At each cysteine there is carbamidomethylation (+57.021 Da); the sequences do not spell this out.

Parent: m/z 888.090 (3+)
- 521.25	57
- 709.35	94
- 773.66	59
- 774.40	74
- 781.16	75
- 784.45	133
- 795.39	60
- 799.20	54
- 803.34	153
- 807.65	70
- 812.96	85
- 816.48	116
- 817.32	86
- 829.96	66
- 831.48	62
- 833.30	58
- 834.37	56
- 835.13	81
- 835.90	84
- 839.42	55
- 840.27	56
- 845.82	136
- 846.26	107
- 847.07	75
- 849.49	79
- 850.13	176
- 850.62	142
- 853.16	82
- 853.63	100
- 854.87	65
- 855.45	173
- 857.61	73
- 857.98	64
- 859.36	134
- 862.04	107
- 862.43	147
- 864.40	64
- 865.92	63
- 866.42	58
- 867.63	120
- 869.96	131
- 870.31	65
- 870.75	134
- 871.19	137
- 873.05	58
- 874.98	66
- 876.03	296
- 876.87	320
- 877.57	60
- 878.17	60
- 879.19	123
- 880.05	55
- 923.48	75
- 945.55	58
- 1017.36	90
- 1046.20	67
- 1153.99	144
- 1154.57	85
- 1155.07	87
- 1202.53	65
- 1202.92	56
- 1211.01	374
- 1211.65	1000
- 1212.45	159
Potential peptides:
#1 IQNGCSNVVSVDADSVVDGYHGITR (highly likely)
Elemental formula: C110H176N34O41S | Matched intensity: 17% | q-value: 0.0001
Assignments:
- 521.25	57 ?
- 709.35	94 ?
- 773.66	59 ?
- 774.40	74 b7
- 781.16	75 ?
- 784.45	133 ?
- 795.39	60 ?
- 799.20	54 ?
- 803.34	153 y7
- 807.65	70 ?
- 812.96	85 ?
- 816.48	116 ?
- 817.32	86 ?
- 829.96	66 ?
- 831.48	62 ?
- 833.30	58 ?
- 834.37	56 ?
- 835.13	81 ?
- 835.90	84 ?
- 839.42	55 ?
- 840.27	56 ?
- 845.82	136 y16(2+)
- 846.26	107 ?
- 847.07	75 ?
- 849.49	79 ?
- 850.13	176 ?
- 850.62	142 y24(3+)
- 853.16	82 ?
- 853.63	100 ?
- 854.87	65 ?
- 855.45	173 b8-H2O
- 857.61	73 ?
- 857.98	64 ?
- 859.36	134 ?
- 862.04	107 ?
- 862.43	147 ?
- 864.40	64 ?
- 865.92	63 ?
- 866.42	58 ?
- 867.63	120 ?
- 869.96	131 ?
- 870.31	65 ?
- 870.75	134 ?
- 871.19	137 ?
- 873.05	58 ?
- 874.98	66 ?
- 876.03	296 ?
- 876.87	320 ?
- 877.57	60 ?
- 878.17	60 ?
- 879.19	123 ?
- 880.05	55 ?
- 923.48	75 ?
- 945.55	58 ?
- 1017.36	90 y9
- 1046.20	67 ?
- 1153.99	144 y22(2+)
- 1154.57	85 ?
- 1155.07	87 ?
- 1202.53	65 ?
- 1202.92	56 ?
- 1211.01	374 y23(2+)
- 1211.65	1000 ?
- 1212.45	159 ?

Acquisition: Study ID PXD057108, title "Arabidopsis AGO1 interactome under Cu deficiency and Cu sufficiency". Origin (species): Arabidopsis thaliana. Conditions of this sample: strain: Col-0; material: seedlings; time: 12 days growth; extract: Strep-Tactin affinity purification of TST-AGO1 complexes. The sample was digested using trypsin. Fragmentation was carried out by CID, with Orbitrap Fusion as the instrument. Fragment tolerance: 0.5 m/z.